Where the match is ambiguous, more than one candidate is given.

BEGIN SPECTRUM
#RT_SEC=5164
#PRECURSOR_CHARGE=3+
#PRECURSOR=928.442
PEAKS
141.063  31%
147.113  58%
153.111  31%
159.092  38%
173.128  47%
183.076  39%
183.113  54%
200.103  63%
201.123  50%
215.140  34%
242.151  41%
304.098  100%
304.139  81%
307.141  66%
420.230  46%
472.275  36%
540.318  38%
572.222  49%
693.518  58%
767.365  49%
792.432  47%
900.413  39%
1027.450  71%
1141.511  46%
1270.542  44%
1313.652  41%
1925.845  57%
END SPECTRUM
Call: ISAAQAIHPGYGFLSENMEFAELC[Carbamidomethyl]K (0.90)
Elemental formula: C124H187N31O38S2
Monoisotopic mass: 2782.3095 Da
Matched intensity: 50%
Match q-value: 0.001
Organism: Bos taurus
Precursor neutral mass: 2782.304 Da
Residues whose order the peaks leave open: I1-S2, A3-H8, P9-F13, L14-S15, M18-E19, F20-E22
Fragment annotation: 147.113: y1; 307.141: y2; 420.230: y3; 767.365: y6; 1027.450: y8; 1141.511: y9; 1270.542: y10; 201.123: b2; 792.432: b8; 1313.652: b13; 183.113: b2-H2O; 173.128: a2; 200.103: internal-AQ

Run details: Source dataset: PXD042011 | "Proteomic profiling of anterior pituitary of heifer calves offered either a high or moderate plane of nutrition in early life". The material is from Bos taurus. Sample conditions: material: anterior pituitary; time: 21 weeks of age. The protease here was trypsin. Recorded with HCD fragmentation (instrument: Q Exactive HF).